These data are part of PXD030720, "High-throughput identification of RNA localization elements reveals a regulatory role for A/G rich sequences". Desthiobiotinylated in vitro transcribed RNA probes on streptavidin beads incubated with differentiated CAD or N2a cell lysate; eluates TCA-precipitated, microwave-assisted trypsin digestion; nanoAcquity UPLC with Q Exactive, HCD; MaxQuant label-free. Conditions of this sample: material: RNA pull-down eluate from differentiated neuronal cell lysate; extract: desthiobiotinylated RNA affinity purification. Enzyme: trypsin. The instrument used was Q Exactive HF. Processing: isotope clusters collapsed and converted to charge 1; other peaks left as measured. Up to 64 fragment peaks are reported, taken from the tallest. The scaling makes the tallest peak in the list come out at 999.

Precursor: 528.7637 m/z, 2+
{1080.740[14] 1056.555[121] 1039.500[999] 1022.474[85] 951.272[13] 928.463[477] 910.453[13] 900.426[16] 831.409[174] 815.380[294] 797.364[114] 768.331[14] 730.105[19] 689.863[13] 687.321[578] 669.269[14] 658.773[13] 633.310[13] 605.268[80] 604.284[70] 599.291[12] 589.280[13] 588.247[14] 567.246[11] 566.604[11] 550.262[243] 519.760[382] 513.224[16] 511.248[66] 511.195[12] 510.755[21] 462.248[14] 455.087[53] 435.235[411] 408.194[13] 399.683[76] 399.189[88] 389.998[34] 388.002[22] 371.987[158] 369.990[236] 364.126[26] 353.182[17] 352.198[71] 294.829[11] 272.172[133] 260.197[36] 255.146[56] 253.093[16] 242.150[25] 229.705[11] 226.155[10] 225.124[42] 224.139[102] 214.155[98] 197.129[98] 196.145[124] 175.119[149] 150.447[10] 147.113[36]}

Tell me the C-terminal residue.
R, arginine.

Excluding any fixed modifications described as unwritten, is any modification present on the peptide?
No, nothing to report.

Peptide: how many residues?
8 amino acid residues.

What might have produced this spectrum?
QLQHDYPR, 0.99

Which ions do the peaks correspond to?
175.119 is y1 | 214.155 is a2 | 224.139 is b2-H2O | 225.124 is b2-NH3 | 242.150 is b2 | 253.093 is internal-HD | 255.146 is y2-NH3 | 272.172 is y2 | 352.198 is b3-H2O | 353.182 is b3-NH3 | 399.189 is y6-H2O^2+ | 399.683 is y6-NH3^2+ | 408.194 is y6^2+ | 435.235 is y3 | 519.760 is p-H2O^2+ | 550.262 is y4 | 604.284 is b5-H2O | 605.268 is b5-NH3 | 687.321 is y5 | 768.331 is b6-NH3 | 797.364 is y6-H2O | 815.380 is y6 | 910.453 is y7-H2O | 928.463 is y7